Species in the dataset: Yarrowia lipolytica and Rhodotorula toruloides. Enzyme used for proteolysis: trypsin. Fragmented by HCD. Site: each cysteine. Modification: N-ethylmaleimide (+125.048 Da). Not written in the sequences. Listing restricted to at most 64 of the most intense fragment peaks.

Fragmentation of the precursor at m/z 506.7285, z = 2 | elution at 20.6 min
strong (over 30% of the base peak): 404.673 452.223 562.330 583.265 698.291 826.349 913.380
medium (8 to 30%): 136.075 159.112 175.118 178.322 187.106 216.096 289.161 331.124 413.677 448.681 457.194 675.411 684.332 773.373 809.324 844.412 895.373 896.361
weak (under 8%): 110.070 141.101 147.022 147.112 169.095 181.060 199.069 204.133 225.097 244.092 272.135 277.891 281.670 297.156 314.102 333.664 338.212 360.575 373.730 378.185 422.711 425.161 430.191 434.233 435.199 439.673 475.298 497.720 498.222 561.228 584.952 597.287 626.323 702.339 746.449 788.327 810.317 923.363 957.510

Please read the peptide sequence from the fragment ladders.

For precursor m/z 506.7285 and charge 2+: neutral mass 1011.442 Da.

y series from the C-terminal end, starting value H2O + H+ (19.018):
y1 175.118: +156.100 = R
y2 289.161: +114.043 = N
y3 452.223: +163.062 = Y
y4 583.265: +131.042 = M
y5 698.291: +115.026 = D
y6 826.349: +128.058 = Q
y7 913.380: +87.031 = S
The whole peptide (MH+) lies 99.07 above the last y ion, matching V

b series, read from the N-terminus, beginning at a proton (1.007):
b 187.106: +186.099 = a gap that may be W, or S + V (this step gives no order)
b 430.191: +243.085 = a gap that may be D + Q, or E + N, or G + W (this step gives no order)
b 561.228: +131.037 = M
Taking water and the last b ion from MH+ leaves 433.21 = a gap, left open

VSQDMYNR matches; calculated mass 1011.444 Da.

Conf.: 99%
Peaks accounted for:
- 698.29: y5
- 913.38: y7
- 826.35: y6
- 452.22: y3
- 583.27: y4
- 404.67: y6-H2O++
- 159.11: a2
- 187.11: b2
- 809.32: y6-NH3
- 216.10: internal SQ
- 289.16: y2
- 895.37: y7-H2O
- 413.68: y6++
- 896.36: y7-NH3
- 457.19: y7++
- 448.68: y7-NH3++
- 175.12: y1
- 331.12: internal SQD
- 136.08: immonium Y
- 430.19: b4
- 498.22: prec-H2O++ M+1
- 244.09: internal QD
- 297.16: b3-H2O
- 497.72: prec-H2O++
- 272.14: y2-NH3
- 435.20: y3-NH3
- 561.23: b5
- 169.10: b2-H2O